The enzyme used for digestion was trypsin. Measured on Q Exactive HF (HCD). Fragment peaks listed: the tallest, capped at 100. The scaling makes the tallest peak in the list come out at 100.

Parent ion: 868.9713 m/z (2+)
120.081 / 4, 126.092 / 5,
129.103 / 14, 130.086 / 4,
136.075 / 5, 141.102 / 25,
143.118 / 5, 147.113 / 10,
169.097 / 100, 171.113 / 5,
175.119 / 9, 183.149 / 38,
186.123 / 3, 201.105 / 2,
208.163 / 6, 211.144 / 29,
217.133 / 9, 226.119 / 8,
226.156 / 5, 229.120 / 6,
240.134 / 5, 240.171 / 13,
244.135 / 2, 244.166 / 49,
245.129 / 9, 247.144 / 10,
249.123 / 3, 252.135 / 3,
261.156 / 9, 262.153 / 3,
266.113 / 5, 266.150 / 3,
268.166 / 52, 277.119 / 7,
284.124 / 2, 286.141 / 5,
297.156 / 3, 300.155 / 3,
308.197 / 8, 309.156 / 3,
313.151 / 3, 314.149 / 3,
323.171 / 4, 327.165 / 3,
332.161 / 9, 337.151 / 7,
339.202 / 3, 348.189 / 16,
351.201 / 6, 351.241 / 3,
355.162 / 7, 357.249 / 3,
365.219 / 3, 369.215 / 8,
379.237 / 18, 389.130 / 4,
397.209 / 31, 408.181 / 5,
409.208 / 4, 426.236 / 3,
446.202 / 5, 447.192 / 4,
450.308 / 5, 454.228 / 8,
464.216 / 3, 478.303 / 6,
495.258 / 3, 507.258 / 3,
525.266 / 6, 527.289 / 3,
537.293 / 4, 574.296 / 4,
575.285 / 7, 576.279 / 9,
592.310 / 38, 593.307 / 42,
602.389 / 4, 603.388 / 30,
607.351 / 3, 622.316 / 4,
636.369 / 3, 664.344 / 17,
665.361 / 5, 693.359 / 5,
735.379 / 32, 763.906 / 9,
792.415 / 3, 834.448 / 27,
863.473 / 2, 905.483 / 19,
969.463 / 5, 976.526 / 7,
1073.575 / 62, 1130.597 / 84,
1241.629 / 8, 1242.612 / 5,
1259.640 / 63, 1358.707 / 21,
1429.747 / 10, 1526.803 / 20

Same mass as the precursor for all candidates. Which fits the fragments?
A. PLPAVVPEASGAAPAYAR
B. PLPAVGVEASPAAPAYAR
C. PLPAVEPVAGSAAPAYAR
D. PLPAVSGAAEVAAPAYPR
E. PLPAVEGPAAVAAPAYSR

Candidate E.

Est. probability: 98%
Peak labels:
- 136.08: imm Y
- 141.10: int(PA-CO)
- 143.12: int(AV-CO)
- 169.10: int(PA)
- 171.11: int(AV)
- 175.12: y1
- 183.15: a2
- 211.14: b2
- 226.12: int(GPA)
- 229.12: int(VE)
- 240.13: int(PAA)
- 262.15: y2
- 266.11: int(EGP-H2O)
- 268.17: int(PAV)
- 284.12: int(EGP)
- 286.14: int(VEG)
- 297.16: int(GPAA)
- 300.16: int(AVE)
- 308.20: b3
- 332.16: int(PAY)
- 339.20: int(PAAV)
- 351.24: a4
- 355.16: int(EGPA)
- 379.24: b4
- 397.21: int(PAVE)
- 450.31: a5
- 454.23: int(PAVEG)
- 478.30: b5
- 537.29: y11^2
- 576.28: y5-NH3
- 593.31: y5
- 607.35: b6
- 664.34: y6
- 735.38: y7
- 763.91: y16^2
- 834.45: y8
- 905.48: y9
- 976.53: y10
- 1073.58: y11
- 1130.60: y12
- 1241.63: y13-H2O
- 1242.61: y13-NH3
- 1259.64: y13
- 1358.71: y14
- 1429.75: y15
- 1526.80: y16